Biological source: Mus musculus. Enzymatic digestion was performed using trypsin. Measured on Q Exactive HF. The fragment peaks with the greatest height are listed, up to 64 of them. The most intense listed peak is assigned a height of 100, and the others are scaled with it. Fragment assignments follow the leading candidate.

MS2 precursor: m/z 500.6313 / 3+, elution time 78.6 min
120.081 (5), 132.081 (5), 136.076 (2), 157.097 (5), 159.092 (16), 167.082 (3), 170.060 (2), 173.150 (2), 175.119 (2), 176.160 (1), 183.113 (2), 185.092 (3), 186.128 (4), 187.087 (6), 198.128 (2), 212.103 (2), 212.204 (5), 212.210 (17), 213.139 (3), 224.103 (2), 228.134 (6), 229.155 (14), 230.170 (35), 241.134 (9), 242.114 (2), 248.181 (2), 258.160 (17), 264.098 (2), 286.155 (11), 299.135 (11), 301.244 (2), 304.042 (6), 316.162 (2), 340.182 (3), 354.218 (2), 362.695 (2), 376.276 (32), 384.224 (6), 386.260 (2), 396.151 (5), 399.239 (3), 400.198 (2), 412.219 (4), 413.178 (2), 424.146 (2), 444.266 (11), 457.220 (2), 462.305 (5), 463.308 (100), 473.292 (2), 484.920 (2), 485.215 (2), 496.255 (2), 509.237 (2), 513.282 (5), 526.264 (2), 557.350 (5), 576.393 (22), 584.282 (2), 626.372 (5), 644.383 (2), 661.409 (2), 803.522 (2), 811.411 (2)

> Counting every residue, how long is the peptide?
Peptide length = 12 residues.

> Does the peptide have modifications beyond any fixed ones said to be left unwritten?
Yes, specifically a TMT 6/10/11-plex tag on K12.

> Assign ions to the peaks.
157.097  int. PS-CO
159.092  imm(W)
167.082  int. PS-H2O
185.092  int. PS
212.103  int. NP
224.103  int. PSG-H2O
228.134  int. IN
230.170  intact tag
242.114  int. PSG
258.160  a2
286.155  b2
299.135  int. NPS
376.276  y1
399.239  b3
412.219  int. INPS
463.308  y2
496.255  b4-NH3
513.282  b4
576.393  y3
803.522  y6
811.411  b8

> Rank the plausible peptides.
#1 WVINPSGGLISK(+229.16): 99%

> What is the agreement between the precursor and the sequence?
The error is +0.7 ppm relative to the theoretical m/z of 500.6310.